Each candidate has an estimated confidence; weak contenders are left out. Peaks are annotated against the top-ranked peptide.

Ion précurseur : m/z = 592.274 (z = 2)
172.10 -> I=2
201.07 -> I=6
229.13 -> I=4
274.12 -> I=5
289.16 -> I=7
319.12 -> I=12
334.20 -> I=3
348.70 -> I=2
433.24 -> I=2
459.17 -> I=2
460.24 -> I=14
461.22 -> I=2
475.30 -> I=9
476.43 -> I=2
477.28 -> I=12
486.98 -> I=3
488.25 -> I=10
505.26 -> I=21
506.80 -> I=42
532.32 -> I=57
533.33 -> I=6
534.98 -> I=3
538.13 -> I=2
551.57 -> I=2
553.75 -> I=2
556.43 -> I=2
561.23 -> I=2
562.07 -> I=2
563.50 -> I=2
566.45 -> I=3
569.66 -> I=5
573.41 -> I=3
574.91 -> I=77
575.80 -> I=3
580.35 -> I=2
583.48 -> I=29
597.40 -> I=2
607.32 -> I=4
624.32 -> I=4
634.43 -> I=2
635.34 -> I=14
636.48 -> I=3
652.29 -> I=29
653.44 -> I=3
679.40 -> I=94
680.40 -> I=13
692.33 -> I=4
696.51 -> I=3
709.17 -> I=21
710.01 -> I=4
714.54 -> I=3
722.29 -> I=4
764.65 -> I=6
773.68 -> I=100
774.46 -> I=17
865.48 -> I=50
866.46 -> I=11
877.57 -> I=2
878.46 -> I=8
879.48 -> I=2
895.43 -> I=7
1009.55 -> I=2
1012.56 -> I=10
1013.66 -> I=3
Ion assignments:
* 679.40 = y5
* 532.32 = y4
* 865.48 = y6
* 506.80 = y7 2+
* 652.29 = b5
* 583.48 = precursor-H2O 2+
* 505.26 = b4
* 635.34 = b5-NH3
* 680.40 = y5 isotope
* 477.28 = a4
* 319.12 = b3
* 866.46 = y6 isotope
* 488.25 = b4-NH3
* 1012.56 = y7
* 475.30 = y3
* 878.46 = b7-NH3
* 289.16 = y2
* 895.43 = b7
* 533.33 = y4 isotope
* 692.33 = b6-NH3
* 624.32 = a5
* 653.44 = b5 isotope
* 636.48 = b5-NH3 isotope
* 1013.66 = y7 isotope
* 1009.55 = b8
* 476.43 = y3 isotope
* 879.48 = b7-NH3 isotope
* 172.10 = b2
Candidate: GNFWFGWNR
How sure: near certain, 99%
Next best: n/a
Modified residues: none; Observed mass: 1182.533 Da; Order not fixed by the main ion series: G1-N2

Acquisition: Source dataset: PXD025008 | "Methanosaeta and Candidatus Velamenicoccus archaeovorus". Conditions of this sample: run type: fraction series; organism: Methanosaeta and Candidatus Velamenicoccus archaeovorus (enrichment culture); material: cells; medium: methanogenic medium with limonene as carbon source; extract: 10 000 S pellet (10kS cells); fraction: gel slice 01. Enzyme used for proteolysis: trypsin. Recorded with CID fragmentation (instrument: LTQ Orbitrap Velos). Fragment m/z values are accurate only to about 0.5.